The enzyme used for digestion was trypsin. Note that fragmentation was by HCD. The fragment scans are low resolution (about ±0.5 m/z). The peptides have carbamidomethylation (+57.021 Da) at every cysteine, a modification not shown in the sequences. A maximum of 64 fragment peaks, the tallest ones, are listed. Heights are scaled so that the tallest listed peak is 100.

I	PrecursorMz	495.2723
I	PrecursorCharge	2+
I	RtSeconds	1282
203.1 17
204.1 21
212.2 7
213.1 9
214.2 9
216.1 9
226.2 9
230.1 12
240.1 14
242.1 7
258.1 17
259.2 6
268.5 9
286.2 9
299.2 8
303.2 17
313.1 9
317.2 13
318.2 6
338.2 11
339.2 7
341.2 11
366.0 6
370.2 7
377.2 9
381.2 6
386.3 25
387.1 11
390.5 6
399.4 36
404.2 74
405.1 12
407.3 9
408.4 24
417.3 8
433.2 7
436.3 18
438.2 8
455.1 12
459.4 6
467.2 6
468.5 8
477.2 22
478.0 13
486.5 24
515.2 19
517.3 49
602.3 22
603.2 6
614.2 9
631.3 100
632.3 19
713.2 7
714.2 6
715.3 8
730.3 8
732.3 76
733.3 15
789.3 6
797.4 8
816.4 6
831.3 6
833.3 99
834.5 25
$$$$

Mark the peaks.
230.1 is a3, 240.1 is b3-18, 258.1 is b3, 286.2 is y2-17, 303.2 is y2, 341.2 is b4-18, 404.2 is y3, 405.1 is y3+i, 417.3 is y7^2, 486.5 is parent-18^2, 517.3 is y4, 631.3 is y5, 632.3 is y5+i, 715.3 is y6-17, 732.3 is y6, 733.3 is y6+i, 797.4 is b8-18, 816.4 is y7-17, 833.3 is y7, 834.5 is y7+i

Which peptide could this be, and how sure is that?
GVTTNITQR
Chance of being right: 99%
Other candidates: none close

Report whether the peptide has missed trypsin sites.
The peptide contains none.